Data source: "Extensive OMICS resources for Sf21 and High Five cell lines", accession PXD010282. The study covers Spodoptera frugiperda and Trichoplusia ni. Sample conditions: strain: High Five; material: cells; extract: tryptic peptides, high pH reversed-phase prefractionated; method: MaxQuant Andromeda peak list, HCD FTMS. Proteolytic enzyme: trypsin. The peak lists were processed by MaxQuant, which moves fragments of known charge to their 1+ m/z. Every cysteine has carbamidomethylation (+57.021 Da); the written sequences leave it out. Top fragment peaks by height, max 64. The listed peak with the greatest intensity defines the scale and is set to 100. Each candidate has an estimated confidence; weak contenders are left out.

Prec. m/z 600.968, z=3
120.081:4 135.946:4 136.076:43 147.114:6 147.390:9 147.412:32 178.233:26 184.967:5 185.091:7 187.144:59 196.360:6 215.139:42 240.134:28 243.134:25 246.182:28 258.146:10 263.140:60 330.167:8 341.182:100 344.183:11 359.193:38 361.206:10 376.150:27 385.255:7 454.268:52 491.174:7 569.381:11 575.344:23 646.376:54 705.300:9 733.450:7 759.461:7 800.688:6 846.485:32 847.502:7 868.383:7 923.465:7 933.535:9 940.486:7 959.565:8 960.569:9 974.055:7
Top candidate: TLDPYDYSSIATIDVK
Posterior probability: 0.99
Modified residues: none
Elemental formula: C81H125N17O29
Calculated monoisotopic mass: 1799.8829 Da
Matched intensity: 48%
Cleavages seen: 11 of 15
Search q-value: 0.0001
Assignments: a2 = 187.144 | y6 = 646.376 | Imm-Y = 136.076 | b2 = 215.139 | int(SSIA) = 359.193 | y8 = 846.485 | y2 = 246.182 | int(DPY) = 376.150 | y5 = 575.344 | y3-NH3 = 344.183 | y3 = 361.206 | b6 = 705.300 | y9 = 933.535 | b3 = 330.167 | y7 = 759.461 | b7 = 868.383 | y1 = 147.114